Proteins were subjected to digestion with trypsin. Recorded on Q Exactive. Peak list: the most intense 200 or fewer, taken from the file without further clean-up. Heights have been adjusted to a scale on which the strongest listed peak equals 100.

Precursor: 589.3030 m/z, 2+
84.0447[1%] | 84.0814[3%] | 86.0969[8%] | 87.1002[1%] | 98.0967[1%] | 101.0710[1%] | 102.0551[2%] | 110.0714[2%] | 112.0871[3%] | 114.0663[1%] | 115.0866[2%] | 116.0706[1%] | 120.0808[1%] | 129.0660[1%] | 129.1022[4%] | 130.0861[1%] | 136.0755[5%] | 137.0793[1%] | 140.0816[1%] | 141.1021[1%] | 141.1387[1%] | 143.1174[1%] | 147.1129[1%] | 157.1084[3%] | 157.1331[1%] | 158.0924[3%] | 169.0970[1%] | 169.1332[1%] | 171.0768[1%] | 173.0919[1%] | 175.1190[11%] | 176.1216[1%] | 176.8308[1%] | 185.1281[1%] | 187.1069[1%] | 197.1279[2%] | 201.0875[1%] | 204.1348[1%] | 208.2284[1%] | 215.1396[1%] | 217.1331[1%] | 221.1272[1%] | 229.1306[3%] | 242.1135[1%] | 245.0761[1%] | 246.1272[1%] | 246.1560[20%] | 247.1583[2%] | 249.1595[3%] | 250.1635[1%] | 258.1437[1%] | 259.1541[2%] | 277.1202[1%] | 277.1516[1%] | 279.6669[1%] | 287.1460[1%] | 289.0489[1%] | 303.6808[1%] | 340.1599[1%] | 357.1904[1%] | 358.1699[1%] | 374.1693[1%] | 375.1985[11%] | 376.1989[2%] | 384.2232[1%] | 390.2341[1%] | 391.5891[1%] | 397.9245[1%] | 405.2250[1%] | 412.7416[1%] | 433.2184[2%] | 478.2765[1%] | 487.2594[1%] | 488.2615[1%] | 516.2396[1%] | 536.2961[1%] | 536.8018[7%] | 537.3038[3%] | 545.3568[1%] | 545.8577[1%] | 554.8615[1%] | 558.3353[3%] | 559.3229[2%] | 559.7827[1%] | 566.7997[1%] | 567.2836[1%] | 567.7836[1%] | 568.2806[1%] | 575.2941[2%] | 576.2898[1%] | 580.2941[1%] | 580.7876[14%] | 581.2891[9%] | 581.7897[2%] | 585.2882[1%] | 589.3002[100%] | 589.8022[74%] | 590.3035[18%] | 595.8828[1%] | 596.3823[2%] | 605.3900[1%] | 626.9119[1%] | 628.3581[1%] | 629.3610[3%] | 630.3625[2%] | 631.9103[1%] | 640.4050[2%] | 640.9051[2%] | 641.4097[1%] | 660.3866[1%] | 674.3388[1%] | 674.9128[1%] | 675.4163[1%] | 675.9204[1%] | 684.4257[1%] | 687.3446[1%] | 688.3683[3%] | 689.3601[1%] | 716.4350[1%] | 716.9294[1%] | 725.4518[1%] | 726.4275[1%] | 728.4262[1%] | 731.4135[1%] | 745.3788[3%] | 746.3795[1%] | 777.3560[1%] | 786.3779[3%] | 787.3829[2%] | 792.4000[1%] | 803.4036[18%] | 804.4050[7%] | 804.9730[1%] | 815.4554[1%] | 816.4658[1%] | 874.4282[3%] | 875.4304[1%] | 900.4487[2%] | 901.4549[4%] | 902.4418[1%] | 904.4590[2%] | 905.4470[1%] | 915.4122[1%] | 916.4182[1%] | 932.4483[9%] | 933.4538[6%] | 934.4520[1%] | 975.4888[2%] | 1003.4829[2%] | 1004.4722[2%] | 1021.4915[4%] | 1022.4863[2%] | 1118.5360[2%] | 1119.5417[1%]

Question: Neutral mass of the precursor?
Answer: In daltons, 1176.591, from (m/z − 1.00728) × 2.

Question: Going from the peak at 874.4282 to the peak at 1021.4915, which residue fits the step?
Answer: The residue mass of phenylalanine (F) is 147.0684, which matches the gap of 147.0633.

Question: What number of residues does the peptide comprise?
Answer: The peptide is 10 residues long.

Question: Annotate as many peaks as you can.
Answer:
y1: 175.1190
y2: 246.1560
y3: 375.1985
y6: 674.3388
y7: 745.3788
y8: 874.4282
y9: 1021.4915
b3: 433.2184
b5: 575.2941
b6: 688.3683
b7: 803.4036
b8: 932.4483
b9: 1003.4829
y1-H2O: 157.1084
y1-NH3: 158.0924
y2-NH3: 229.1306
y3-H2O: 357.1904
y3-NH3: 358.1699
y9-NH3: 1004.4722
b2-NH3: 287.1460
b7-NH3: 786.3779
b8-NH3: 915.4122
a3: 405.2250
a6: 660.3866
a9: 975.4888
precursor-H2O++: 580.2941
precursor-NH3++: 580.7876
precursor++: 589.3002
internal-AL-CO: 157.1331
internal-EA-CO: 173.0919
internal-AL: 185.1281
internal-EA: 201.0875
internal-DE: 245.0761
internal-FE: 277.1202
imm E-H2O: 84.0447
imm L/I: 86.0969
imm E: 102.0551
imm R-NH3: 112.0871
imm F: 120.0808
imm L/I iso1: 87.1002
y1 iso1: 176.1216
y2 iso1: 247.1583
y3 iso1: 376.1989
precursor-NH3++ iso1: 581.2891
precursor-NH3++ iso2: 581.7897
precursor++ iso1: 589.8022
precursor++ iso2: 590.3035
y7 iso1: 746.3795
b7-NH3 iso1: 787.3829
b7 iso1: 804.4050
y8 iso1: 875.4304
b8-NH3 iso1: 916.4182
b8 iso1: 933.4538
b8 iso2: 934.4520
y9 iso1: 1022.4863

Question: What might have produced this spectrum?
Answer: RFEAALDEAR (0.99)

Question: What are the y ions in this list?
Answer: y1, y2, y3, y6, y7, y8 and y9.

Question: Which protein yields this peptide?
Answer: NADH-quinone oxidoreductase subunit F (VL15_25775, A0A0J5WRA0, Burkholderia cepacia), residues 140 to 149; number of other genes with the same peptide: 3.